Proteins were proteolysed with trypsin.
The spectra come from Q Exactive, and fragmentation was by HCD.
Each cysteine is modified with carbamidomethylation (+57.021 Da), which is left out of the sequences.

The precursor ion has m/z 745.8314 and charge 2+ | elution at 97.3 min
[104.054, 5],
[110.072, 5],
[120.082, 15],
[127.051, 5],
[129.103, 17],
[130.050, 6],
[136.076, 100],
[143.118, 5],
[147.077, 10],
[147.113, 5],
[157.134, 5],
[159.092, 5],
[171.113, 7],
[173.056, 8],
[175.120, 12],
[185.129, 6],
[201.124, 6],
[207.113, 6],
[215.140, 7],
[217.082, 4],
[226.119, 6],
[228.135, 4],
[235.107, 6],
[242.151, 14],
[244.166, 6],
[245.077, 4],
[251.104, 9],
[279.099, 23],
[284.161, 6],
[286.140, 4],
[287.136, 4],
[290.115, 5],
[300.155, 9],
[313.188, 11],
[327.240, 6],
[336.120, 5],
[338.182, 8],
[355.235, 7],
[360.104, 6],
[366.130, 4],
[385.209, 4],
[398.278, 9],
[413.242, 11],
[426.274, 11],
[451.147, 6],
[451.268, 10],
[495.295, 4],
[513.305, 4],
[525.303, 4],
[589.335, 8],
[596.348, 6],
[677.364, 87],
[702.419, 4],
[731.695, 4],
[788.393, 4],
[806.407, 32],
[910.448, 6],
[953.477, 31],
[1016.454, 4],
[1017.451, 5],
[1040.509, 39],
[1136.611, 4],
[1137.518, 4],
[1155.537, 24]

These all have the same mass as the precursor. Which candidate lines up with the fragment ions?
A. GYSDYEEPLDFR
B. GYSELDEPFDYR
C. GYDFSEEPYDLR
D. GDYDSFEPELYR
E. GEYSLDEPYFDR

D - GDYDSFEPELYR. Counting the matched b and y ions gives 1 for A, 2 for B, 3 for C, 11 for D and 1 for E.

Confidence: 99%
What each peak is:
y1 +R	175.120
y2 +Y	338.182
y3 +L	451.268
y5 +PE	677.364
y6 +E	806.407
y7 +F	953.477
y8 +S	1040.509
y9 +D	1155.537
b2 +GD	173.056
b3 +Y	336.120
b4 +D	451.147
y6-18	788.393
y9-18	1137.518
internal-SF-28	207.113
internal-SF	235.107
internal-DY-28	251.104
internal-DY	279.099
internal-YDS	366.130
imm. F	120.082
imm. Y	136.076